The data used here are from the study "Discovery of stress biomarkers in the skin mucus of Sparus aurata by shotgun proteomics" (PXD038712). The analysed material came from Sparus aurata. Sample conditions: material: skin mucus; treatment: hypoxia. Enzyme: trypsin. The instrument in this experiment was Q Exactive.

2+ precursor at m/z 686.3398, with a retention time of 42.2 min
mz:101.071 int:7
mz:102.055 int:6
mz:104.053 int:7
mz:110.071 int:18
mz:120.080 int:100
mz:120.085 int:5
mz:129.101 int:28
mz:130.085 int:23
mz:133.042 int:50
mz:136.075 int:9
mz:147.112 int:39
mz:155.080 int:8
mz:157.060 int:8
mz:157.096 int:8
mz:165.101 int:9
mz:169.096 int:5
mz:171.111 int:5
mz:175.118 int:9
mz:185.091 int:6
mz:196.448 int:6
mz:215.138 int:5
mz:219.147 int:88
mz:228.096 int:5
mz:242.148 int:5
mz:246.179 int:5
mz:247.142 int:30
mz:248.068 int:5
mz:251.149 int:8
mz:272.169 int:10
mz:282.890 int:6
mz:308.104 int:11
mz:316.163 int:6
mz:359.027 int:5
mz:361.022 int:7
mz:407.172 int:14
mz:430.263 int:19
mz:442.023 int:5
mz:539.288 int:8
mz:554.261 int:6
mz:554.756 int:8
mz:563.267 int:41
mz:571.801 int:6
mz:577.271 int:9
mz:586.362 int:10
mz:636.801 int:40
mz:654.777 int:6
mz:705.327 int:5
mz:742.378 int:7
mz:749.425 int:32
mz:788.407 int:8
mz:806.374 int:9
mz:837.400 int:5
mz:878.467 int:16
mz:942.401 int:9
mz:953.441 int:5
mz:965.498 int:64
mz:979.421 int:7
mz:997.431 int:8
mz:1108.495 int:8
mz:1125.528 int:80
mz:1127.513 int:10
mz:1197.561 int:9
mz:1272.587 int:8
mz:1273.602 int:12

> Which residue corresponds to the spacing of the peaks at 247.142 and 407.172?
That is a gap of 160.030, so it matches cysteine (C) with carbamidomethylation (residue mass 160.031).

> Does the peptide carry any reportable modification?
Affirmative: carbamidomethylation on C3.

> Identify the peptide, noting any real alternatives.
VFC(cam)SEYRPSVK, high, 99%

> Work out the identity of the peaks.
Imm-E at 102.055, Imm-F at 120.080, y_1-H2O at 129.101, y_1-NH3 at 130.085, Imm-C(cam) at 133.042, Imm-Y at 136.075, y_1 at 147.112, int. PS-CO at 157.096, int. PS at 185.091, a_2 at 219.147, y_2 at 246.179, b_2 at 247.142, int. C(cam)S at 248.068, int. FC(cam) at 308.104, b_3 at 407.172, y_4 at 430.263, y_9-H2O^2 at 554.261, y_9-NH3^2 at 554.756, y_9^2 at 563.267, y_5 at 586.362, y_10^2 at 636.801, y_6 at 749.425, y_7 at 878.467, b_7 at 942.401, y_8 at 965.498, y_9 at 1125.528, y_10 at 1272.587

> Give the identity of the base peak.
Identity of m/z 120.080: Imm-F - the immonium ion of phenylalanine.